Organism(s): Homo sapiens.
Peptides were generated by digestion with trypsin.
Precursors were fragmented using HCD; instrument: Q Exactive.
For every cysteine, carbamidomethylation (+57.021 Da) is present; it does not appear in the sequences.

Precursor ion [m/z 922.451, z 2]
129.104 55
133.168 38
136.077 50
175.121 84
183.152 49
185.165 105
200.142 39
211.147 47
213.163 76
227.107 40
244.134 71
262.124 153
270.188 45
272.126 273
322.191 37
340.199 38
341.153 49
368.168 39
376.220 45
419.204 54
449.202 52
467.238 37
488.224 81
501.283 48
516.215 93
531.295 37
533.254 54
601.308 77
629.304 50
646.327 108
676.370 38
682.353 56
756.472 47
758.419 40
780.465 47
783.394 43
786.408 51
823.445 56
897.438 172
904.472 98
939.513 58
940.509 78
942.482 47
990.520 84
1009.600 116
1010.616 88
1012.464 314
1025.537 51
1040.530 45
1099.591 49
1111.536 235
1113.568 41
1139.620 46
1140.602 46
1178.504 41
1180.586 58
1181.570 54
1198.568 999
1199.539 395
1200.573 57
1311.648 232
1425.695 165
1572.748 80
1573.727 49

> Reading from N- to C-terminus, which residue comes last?
Arginine, i.e. R.

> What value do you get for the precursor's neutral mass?
First m/z − 1.00728, then × 2: 1842.887 Da.

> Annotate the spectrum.
1198.57 (y10), 1012.46 (y8), 272.13 (b3), 1111.54 (y9), 1311.65 (y11), 897.44 (y7), 1425.70 (y12), 262.12 (internal FN), 646.33 (b6), 516.22 (b5-17), 175.12 (y1), 244.13 (a3), 629.30 (b6-17), 783.39 (y6), 322.19 (y2)

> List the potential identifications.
{"DGVFNISVDNTCSLFR": 0.99}

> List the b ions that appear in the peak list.
b3 and b6.

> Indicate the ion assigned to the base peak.
Ion: y10. m/z: 1198.568. Corresponds to the last 10 residues (SVDNTCSLFR), charge 1+.